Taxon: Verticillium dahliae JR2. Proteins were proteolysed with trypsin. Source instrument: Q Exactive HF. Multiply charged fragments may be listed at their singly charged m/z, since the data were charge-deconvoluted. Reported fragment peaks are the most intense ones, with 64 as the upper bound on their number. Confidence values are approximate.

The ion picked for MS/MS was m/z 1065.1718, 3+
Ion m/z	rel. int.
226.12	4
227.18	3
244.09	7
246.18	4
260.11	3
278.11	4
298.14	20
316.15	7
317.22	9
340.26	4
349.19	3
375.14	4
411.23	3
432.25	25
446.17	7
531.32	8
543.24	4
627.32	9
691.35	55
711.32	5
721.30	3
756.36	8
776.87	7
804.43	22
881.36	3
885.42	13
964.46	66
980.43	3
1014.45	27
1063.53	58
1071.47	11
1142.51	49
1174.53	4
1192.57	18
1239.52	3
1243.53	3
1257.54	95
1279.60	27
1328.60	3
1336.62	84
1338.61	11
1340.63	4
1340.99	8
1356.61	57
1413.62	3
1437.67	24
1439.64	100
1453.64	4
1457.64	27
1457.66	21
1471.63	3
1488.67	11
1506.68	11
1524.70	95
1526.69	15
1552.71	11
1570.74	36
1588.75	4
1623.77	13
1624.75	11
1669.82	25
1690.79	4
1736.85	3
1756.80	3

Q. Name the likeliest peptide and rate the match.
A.
  GGYVLHEEEGADVTLVSTGSEVC(+57.02)IC(+57.02)VDAVK [0.99]

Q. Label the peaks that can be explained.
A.
1439.64 → b14-18
1524.70 → y14
1257.54 → b12
1336.62 → y12
964.46 → y8
1063.53 → y9
1356.61 → b13
691.35 → y6
1142.51 → b11
1570.74 → b15
1279.60 → y11
1014.45 → b9
1669.82 → b16
432.25 → y4
1437.67 → y13
804.43 → y7
1457.66 → b14
298.14 → internal DVT-18
1192.57 → y10
885.42 → b8
1623.77 → y15
1552.71 → b15-18
1338.61 → b13-18
1506.68 → y14-18
1071.47 → b10
317.22 → y3
627.32 → b6
756.36 → b7
531.32 → y5
776.87 → b15-18^2
244.09 → internal GAD
316.15 → internal DVT
446.17 → internal C(+57.02)VDA
278.11 → b3
246.18 → y2
1239.52 → b12-18
260.11 → b3-18
1736.85 → y16